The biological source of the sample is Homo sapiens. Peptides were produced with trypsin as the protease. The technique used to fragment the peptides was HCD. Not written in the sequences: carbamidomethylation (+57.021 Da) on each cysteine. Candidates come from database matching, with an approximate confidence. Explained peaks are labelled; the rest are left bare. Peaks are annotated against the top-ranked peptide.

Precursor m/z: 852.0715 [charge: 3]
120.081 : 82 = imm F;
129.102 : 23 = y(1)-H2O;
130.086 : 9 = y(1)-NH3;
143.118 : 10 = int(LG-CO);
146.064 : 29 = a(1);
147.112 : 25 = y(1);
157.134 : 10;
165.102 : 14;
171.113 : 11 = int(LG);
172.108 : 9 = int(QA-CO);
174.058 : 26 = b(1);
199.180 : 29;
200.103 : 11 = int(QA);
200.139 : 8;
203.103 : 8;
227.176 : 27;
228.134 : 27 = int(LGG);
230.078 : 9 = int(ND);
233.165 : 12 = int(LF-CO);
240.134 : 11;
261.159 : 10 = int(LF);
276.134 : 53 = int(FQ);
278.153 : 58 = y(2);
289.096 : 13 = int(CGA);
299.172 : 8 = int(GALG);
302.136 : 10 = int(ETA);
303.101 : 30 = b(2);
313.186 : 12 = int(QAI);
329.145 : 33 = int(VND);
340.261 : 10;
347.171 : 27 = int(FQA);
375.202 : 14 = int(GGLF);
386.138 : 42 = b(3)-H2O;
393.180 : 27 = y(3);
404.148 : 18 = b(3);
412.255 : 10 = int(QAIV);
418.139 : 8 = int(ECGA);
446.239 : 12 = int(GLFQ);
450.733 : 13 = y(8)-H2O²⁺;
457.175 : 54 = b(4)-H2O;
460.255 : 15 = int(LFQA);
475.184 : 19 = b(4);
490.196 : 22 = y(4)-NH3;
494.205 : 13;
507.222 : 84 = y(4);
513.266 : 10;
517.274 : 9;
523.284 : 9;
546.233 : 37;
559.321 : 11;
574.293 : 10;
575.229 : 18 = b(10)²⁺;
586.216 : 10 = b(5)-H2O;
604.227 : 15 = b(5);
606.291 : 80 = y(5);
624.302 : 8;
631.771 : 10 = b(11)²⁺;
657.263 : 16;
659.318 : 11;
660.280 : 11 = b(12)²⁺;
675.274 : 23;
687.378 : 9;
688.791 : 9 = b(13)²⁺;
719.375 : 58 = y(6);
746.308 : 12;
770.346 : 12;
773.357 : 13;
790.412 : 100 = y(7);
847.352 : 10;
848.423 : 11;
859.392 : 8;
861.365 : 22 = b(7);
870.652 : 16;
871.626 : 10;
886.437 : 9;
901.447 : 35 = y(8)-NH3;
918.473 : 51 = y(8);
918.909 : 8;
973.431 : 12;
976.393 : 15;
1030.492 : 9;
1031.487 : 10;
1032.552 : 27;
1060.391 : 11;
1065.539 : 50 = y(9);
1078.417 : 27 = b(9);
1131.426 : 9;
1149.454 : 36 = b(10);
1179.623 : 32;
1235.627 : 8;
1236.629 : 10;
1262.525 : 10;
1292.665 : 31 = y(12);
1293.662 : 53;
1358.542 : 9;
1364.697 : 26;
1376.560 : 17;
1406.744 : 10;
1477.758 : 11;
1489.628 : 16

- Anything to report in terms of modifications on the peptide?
  Yes, report acetylation on the N-terminus.

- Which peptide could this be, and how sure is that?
  [Acetyl]-METAEKECGALGGLFQAIVNDMK (confident, 99%)

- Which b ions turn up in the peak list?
  b1, b2, b3, b4, b5, b7, b9, b10, b11, b12 and b13.

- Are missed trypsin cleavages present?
  1: after K6.